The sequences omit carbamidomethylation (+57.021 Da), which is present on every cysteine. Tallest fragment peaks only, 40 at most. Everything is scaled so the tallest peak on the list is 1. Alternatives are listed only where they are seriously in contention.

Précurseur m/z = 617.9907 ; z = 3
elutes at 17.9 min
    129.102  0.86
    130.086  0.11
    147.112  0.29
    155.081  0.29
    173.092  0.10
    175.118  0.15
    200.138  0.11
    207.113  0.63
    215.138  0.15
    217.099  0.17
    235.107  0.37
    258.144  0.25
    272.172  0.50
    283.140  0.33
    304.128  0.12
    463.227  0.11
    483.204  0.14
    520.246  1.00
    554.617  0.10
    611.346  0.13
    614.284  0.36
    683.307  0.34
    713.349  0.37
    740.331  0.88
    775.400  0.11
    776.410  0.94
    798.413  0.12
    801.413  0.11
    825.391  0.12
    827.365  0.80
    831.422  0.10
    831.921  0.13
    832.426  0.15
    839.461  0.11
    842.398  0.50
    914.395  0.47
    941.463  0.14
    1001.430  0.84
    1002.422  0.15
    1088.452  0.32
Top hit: ATQPSKGQLVEVSHNEK, 0.99
PTMs: none | Chemical formula: C78H130N24O28 | Calculated mass: 1850.9486 Da | Mass error: +0.9 ppm | Intensity explained: 40% | Cleavages seen: 8 of 16 | Observed mass: 1850.950 Da | Termini: one end was not made by the enzyme | Residues the ladder does not order: A1-T2, P4-Q8, S13-E16
Fragment annotation:
  147.112 y1
  614.284 y5
  713.349 y6
  842.398 y7
  941.463 y8
  776.410 y14 2+
  173.092 b2
  798.413 b8
  129.102 y1-H2O
  130.086 y1-NH3
  258.144 y2-H2O
  831.422 y15-H2O 2+
  831.921 y15-NH3 2+
  155.081 b2-H2O
  283.140 b3-H2O
  611.346 int. PSKGQL
  832.426 y15-NH3 2+ isotope

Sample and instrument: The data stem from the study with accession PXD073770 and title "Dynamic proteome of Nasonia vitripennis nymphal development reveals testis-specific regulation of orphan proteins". organism=Nasonia vitripennis. Digest: trypsin. The mass spectrometer used for acquisition was Q Exactive HF.